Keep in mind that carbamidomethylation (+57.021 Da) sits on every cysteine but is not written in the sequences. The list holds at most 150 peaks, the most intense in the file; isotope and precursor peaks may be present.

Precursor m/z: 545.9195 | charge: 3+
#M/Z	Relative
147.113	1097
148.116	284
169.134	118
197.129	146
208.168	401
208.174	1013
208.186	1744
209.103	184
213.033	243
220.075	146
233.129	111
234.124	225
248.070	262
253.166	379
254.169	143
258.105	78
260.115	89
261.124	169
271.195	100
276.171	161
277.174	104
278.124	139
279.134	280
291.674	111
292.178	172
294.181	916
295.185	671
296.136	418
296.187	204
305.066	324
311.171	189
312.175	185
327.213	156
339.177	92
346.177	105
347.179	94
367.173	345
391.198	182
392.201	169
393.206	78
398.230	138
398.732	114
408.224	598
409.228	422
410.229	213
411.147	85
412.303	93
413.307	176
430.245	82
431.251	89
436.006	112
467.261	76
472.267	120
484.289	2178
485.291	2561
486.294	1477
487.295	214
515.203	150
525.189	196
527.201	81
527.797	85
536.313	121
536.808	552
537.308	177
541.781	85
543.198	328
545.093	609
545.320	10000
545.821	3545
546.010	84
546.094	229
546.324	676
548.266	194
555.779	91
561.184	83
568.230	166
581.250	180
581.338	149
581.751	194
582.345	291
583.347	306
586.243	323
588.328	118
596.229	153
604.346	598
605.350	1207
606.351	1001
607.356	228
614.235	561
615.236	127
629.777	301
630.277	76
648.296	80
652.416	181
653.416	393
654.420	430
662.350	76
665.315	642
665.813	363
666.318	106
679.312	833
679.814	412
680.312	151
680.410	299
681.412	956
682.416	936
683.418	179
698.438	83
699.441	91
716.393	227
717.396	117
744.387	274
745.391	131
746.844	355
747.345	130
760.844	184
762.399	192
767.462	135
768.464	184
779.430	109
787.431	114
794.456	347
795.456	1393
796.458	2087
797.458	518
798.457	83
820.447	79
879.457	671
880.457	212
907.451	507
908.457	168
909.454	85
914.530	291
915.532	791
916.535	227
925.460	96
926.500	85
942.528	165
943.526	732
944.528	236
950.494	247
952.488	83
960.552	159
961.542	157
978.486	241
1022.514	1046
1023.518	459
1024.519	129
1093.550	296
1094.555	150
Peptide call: SCGTHAPYMRPVYP
Confidence: fairly high, 90%
Formula: C72H106N20O20S2
Precursor mass error: +2.0 ppm
Explained intensity: 12%
Protein: Autotaxin (Enpp2, Q9R1E6)
Protein positions: 193-206
Annotated peaks: 279.134 (y2 +YP), 762.399 (y6), 925.460 (y7 +Y), 1022.514 (y8 +P), 1093.550 (y9 +A), 248.070 (b2 +SC), 543.198 (b5 +GTH), 614.235 (b6 +A), 581.250 (b10 2+), 629.777 (b11 2+ +P), 679.312 (b12 2+ +V), 760.844 (b13 2+ +Y), 261.124 (y2-H2O), 525.189 (b5-H2O), 596.229 (b6-H2O), 220.075 (a2), 515.203 (a5), 586.243 (a6), 581.751 (b10 2+ isotope), 615.236 (b6 isotope), 630.277 (b11 2+ isotope), 679.814 (b12 2+ isotope), 680.312 (b12 2+ 2nd isotope), 1023.518 (y8 isotope), 1024.519 (y8 2nd isotope), 1094.555 (y9 isotope)

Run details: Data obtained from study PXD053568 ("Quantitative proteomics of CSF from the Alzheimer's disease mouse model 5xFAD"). The sample originates from Mus musculus. Recorded for this sample: material: cerebrospinal fluid. Peptides were generated by digestion with trypsin. Which instrument and fragmentation? Q Exactive HF and HCD.